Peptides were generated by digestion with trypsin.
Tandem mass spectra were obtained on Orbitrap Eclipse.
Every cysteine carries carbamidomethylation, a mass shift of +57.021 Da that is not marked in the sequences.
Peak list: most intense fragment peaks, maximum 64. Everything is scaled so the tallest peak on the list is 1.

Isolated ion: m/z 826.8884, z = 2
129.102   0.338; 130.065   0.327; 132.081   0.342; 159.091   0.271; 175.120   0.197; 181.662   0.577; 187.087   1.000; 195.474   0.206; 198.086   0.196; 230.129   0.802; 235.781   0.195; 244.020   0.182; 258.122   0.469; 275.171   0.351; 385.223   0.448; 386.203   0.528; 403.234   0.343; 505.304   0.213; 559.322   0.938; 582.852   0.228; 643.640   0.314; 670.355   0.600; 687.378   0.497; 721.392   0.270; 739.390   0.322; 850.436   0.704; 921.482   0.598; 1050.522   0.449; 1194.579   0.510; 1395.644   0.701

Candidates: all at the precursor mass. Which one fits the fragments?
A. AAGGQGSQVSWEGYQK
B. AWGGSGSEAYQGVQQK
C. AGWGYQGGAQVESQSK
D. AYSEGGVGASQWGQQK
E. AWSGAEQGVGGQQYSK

The answer is AWGGSGSEAYQGVQQK, option B.

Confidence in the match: 0.99
What each peak is: [(129.102, "y1-H2O"), (159.091, "W immonium"), (230.129, "a2"), (258.122, "b2"), (275.171, "y2"), (386.203, "y3-NH3"), (403.234, "y3"), (559.322, "y5"), (670.355, "y6-NH3"), (687.378, "y6"), (850.436, "y7"), (921.482, "y8"), (1050.522, "y9"), (1194.579, "y11"), (1395.644, "y14")]